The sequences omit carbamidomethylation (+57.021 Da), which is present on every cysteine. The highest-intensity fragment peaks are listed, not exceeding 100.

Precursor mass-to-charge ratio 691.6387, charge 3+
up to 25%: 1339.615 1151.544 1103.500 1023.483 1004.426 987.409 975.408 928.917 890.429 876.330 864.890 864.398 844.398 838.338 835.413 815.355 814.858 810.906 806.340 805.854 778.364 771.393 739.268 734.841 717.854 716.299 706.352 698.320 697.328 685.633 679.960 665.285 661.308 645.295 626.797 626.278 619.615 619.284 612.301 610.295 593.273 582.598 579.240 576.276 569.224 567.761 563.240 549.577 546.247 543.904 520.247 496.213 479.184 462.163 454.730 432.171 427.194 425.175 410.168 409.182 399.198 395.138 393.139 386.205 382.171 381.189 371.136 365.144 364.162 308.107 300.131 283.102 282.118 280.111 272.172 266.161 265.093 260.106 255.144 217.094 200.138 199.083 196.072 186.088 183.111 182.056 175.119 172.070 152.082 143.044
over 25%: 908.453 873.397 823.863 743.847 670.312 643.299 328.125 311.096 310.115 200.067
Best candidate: [+27.9949]-NGQVCFSTQDHKPCNPR [70%]
Observed mass: 2071.894 Da
Peaks accounted for:
175.119  y1
272.172  y2
546.247  y4
643.299  y5
771.393  y6
386.205  y6^2+
908.453  y7
454.730  y7^2+
1023.483  y8
1151.544  y9
576.276  y9^2+
626.797  y10^2+
1339.615  y11
670.312  y11^2+
743.847  y12^2+
823.863  y13^2+
873.397  y14^2+
582.598  y14^3+
143.044  b1
200.067  b2
328.125  b3
427.194  b4
255.144  y2-NH3
626.278  y5-NH3
567.761  y9-NH3^2+
661.308  y11-H2O^2+
734.841  y12-H2O^2+
814.858  y13-H2O^2+
815.355  y13-NH3^2+
864.398  y14-H2O^2+
864.890  y14-NH3^2+
928.917  y15-NH3^2+
182.056  b2-H2O
310.115  b3-H2O
311.096  b3-NH3
409.182  b4-H2O
410.168  b4-NH3
172.070  a2
300.131  a3
399.198  a4
685.633  parent-H2O^3+
186.088  GQ internal
260.106  VC internal
266.161  HK internal
280.111  CF-CO internal
308.107  CF internal
381.189  DHK internal
395.138  CFS internal
432.171  STQD internal

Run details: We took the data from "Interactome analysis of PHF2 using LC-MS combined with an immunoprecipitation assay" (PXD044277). organism=Homo sapiens. Sample conditions: strain: HepG2; material: cells; genotype: overexpression of Flag/SBP-tagged PHF2; extract: anti-Flag affinity pull-down; treatment: bait: Flag/SBP-PHF2. Proteolysis: trypsin. The peptide ions were fragmented by HCD; the mass spectrometer was Q Exactive.